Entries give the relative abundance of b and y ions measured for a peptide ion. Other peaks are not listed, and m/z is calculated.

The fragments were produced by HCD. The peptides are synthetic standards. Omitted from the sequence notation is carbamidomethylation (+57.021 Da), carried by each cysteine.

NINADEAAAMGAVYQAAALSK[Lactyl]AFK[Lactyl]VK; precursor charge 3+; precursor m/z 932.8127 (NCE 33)
mz: 147.113, int: 69 [y1]
mz: 228.134, int: 100 [b2]
mz: 246.181, int: 37 [y2]
mz: 342.177, int: 31 [b3]
mz: 413.214, int: 18 [b4]
mz: 446.297, int: 58 [y3]
mz: 593.366, int: 68 [y4]
mz: 657.284, int: 12 [b6]
mz: 664.403, int: 59 [y5]
mz: 728.321, int: 13 [b7]
mz: 799.358, int: 19 [b8]
mz: 864.519, int: 38 [y6]
mz: 870.395, int: 32 [b9]
mz: 951.551, int: 97 [y7]
mz: 999.540, int: 40 [y18++]
mz: 1001.436, int: 12 [b10]
mz: 1058.457, int: 14 [b11]
mz: 1064.635, int: 47 [y8]
mz: 1129.494, int: 24 [b12]
mz: 1135.672, int: 51 [y9]
mz: 1206.709, int: 51 [y10]
mz: 1228.563, int: 12 [b13]
mz: 1277.746, int: 40 [y11]
mz: 1405.805, int: 12 [y12]
mz: 1568.868, int: 17 [y13]

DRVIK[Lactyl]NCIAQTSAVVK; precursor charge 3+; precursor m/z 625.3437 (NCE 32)
mz: 147.113, int: 62 [y1]
mz: 173.128, int: 36 [y3++]
mz: 246.181, int: 24 [y2]
mz: 272.135, int: 12 [b2]
mz: 342.706, int: 12 [b5++]
mz: 345.250, int: 6 [y3]
mz: 371.204, int: 10 [b3]
mz: 399.727, int: 54 [b6++]
mz: 416.287, int: 2 [y4]
mz: 479.742, int: 12 [b7++]
mz: 484.288, int: 30 [b4]
mz: 503.319, int: 14 [y5]
mz: 595.814, int: 2 [y11++]
mz: 604.366, int: 28 [y6]
mz: 684.404, int: 23 [b5]
mz: 695.872, int: 3 [y12++]
mz: 732.425, int: 39 [y7]
mz: 798.447, int: 45 [b6]
mz: 803.462, int: 100 [y8]
mz: 879.998, int: 5 [y15++]
mz: 916.546, int: 12 [y9]
mz: 1142.599, int: 3 [b9]

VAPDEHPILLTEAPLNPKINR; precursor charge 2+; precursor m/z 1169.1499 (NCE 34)
mz: 171.113, int: 19 [b2]
mz: 175.119, int: 90 [y1]
mz: 289.162, int: 31 [y2]
mz: 742.393, int: 24 [b14++]
mz: 859.431, int: 68 [b8]
mz: 972.515, int: 81 [b9]
mz: 1085.599, int: 100 [b10]
mz: 1315.689, int: 27 [b12]
mz: 1386.726, int: 26 [b13]

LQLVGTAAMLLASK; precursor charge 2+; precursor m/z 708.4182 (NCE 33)
mz: 147.113, int: 4 [y1]
mz: 234.145, int: 5 [y2]
mz: 242.150, int: 100 [b2]
mz: 305.182, int: 9 [y3]
mz: 355.234, int: 36 [b3]
mz: 418.266, int: 12 [y4]
mz: 531.350, int: 10 [y5]
mz: 662.391, int: 8 [y6]
mz: 733.428, int: 7 [y7]
mz: 804.465, int: 6 [y8]
mz: 905.512, int: 7 [y9]
mz: 962.534, int: 49 [y10]
mz: 1061.602, int: 27 [y11]
mz: 1174.686, int: 31 [y12]